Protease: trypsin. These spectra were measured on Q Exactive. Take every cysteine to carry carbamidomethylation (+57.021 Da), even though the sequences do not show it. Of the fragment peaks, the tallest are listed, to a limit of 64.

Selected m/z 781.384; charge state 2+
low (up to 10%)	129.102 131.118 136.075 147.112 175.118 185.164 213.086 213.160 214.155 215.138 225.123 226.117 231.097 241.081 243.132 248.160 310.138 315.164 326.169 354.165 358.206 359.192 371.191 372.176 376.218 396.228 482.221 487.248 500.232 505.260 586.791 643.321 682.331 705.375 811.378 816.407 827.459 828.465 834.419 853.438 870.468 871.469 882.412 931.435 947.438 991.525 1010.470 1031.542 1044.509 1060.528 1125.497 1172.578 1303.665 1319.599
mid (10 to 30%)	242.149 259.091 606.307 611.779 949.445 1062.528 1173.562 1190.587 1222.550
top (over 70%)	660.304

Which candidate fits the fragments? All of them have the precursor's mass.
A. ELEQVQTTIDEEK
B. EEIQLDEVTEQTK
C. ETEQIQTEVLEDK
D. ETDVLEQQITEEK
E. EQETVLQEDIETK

Best fit: B
Matched fragment ions of the b and y series: 6 for A, 14 for B, 2 for C, 2 for D and 2 for E.

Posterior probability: 99%
Peak annotations:
y1-H2O 129.102
y1 147.112
internal IQ-CO 214.155
internal EI-CO 215.138
internal EI-H2O 225.123
a2 231.097
b2-H2O 241.081
internal IQ 242.149
internal EI 243.132
y2 248.160
b2 259.091
b3-H2O 354.165
y3-H2O 358.206
y3-NH3 359.192
internal EIQ 371.191
b3 372.176
y3 376.218
b4-H2O 482.221
y4-H2O 487.248
b4 500.232
y4 505.260
y10-H2O++ 586.791
y5 606.307
y6 705.375
y7-H2O 816.407
y7 834.419
y8-H2O 931.435
y8 949.445
y9-H2O 1044.509
y9 1062.528
y10-H2O 1172.578
y10-NH3 1173.562
y10 1190.587
y11 1303.665